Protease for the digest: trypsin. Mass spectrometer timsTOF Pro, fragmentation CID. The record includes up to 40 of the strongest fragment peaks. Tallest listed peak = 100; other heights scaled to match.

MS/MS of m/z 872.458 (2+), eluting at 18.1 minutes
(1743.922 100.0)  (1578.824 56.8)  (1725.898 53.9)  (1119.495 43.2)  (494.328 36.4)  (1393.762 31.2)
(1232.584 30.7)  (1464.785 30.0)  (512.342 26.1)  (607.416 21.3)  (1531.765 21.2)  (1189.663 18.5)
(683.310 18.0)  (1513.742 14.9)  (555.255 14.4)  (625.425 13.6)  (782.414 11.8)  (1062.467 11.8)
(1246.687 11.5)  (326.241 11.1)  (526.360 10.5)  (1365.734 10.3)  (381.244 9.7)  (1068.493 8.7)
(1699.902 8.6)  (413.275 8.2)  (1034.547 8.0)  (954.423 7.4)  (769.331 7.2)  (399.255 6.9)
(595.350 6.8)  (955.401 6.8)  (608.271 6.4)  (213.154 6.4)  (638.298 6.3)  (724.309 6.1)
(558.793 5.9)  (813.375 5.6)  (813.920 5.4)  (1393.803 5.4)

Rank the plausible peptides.
1) VLLSVLGNHQGAGFANF, probability 99%

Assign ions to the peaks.
326.241 [b3]; 413.275 [b4]; 494.328 [b5-H2O]; 512.342 [b5]; 555.255 [y5]; 607.416 [b6-H2O]; 608.271 [y12-NH3^2]; 625.425 [b6]; 683.310 [y7]; 813.920 [y16-H2O^2]; 1062.467 [y10]; 1119.495 [y11]; 1189.663 [b12]; 1232.584 [y12]; 1246.687 [b13]; 1393.762 [b14]; 1464.785 [b15]; 1513.742 [y15-H2O]; 1531.765 [y15]; 1578.824 [b16]

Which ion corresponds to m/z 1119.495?
m/z 1119.495 is y11: the last 11 residues (GNHQGAGFANF), charge 1+.

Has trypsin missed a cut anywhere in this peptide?
No site was missed.

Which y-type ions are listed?
y5, y7, y10, y11, y12 and y15.

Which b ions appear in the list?
b3, b4, b5, b6, b12, b13, b14, b15 and b16.